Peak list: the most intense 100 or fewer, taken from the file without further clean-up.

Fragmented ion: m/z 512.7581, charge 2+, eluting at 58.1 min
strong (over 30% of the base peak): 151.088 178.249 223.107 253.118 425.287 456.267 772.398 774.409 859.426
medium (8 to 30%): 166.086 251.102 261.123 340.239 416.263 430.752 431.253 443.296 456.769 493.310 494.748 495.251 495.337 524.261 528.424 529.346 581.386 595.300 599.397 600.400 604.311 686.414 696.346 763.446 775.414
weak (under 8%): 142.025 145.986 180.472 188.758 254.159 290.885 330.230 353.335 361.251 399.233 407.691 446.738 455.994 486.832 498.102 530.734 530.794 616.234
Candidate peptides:
1. SYAVHITSF: 99%
Modifications: none
Molecular formula: C48H69N11O14
Error: -0.9 ppm
Protein match: Alpha-(1,3)-fucosyltransferase 4 (FUT4, P22083)
Residues: 491-499
Protein's organism: Homo sapiens
Interpreted peaks: 166.086 (y1), 253.118 (y2), 604.311 (y5), 774.409 (y7), 251.102 (b2), 772.398 (b7), 859.426 (b8), 223.107 (a2), 775.414 (y7 isotope)

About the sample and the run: The origin of the sample is Homo sapiens. Conditions of this sample: material: CD34-enriched hematopoietic progenitor cells from mobilized blood; clinical group: benign (no hematological malignancy); extract: HLA class I peptides (W6/32 immunoaffinity); method: nano-LC-MS/MS, Orbitrap Fusion Lumos, CID, positive. Note that the peptides were measured with no protease digestion. The fragmentation method was CID.